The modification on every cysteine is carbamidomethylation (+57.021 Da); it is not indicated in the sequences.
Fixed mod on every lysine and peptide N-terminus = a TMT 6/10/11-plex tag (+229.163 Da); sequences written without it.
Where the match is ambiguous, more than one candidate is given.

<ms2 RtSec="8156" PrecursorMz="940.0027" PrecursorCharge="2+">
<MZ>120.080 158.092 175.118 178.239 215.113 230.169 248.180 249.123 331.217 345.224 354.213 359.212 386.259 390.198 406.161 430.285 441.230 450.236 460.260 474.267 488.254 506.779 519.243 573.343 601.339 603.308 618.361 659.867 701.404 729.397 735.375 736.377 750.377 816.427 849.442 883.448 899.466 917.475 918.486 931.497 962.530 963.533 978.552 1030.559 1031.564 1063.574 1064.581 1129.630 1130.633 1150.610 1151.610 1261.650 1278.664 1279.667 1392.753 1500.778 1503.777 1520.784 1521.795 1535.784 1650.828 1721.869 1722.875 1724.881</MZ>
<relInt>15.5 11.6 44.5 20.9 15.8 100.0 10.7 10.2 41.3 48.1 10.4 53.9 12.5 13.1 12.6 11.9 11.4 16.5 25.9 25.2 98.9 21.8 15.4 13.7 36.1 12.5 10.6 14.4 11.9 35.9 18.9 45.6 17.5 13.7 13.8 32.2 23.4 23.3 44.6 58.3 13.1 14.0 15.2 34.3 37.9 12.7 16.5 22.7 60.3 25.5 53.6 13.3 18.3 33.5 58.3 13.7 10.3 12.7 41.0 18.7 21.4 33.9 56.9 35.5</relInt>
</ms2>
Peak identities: 120.08 [imm F]; 158.09 [y1-NH3]; 175.12 [y1]; 215.11 [y2-NH3]; 230.17 [intact tag]; 331.22 [a1]; 345.22 [y3]; 359.21 [b1]; 406.16 [int FEE]; 460.26 [a2]; 474.27 [y4]; 488.25 [b2]; 519.24 [int FEEI]; 573.34 [a3]; 601.34 [b3]; 603.31 [y5]; 701.40 [a4]; 729.40 [b4]; 750.38 [y6]; 816.43 [b5]; 849.44 [y7]; 899.47 [b6-H2O]; 917.48 [b6]; 931.50 [precursor-NH3²⁺]; 962.53 [y8]; 963.53 [y8 iso1]; 1030.56 [b7]; 1031.56 [b7 iso1]; 1063.57 [y9]; 1064.58 [y9 iso1]; 1129.63 [b8]; 1150.61 [y10]; 1261.65 [y11-NH3]; 1278.66 [y11]; 1503.78 [y13-NH3]; 1520.78 [y13]
Leading candidate: EELQSTLVFEEIGR
Probability: 99%
Runners-up: -
Modified residues: only the fixed ones | Elemental formula: C80[13C]4H136N19[15N]O28 | Theoretical neutral mass: 1877.9937 Da | Precursor error: -1.5 ppm | Matched intensity: 57% | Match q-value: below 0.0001 | Measured neutral mass: 1877.991 Da

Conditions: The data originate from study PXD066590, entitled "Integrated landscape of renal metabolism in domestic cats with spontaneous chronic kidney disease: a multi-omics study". In terms of species, the sample is from Felis catus. Sample conditions: material: kidney cortex. The peptides result from digestion with trypsin. Run on Orbitrap Fusion Lumos.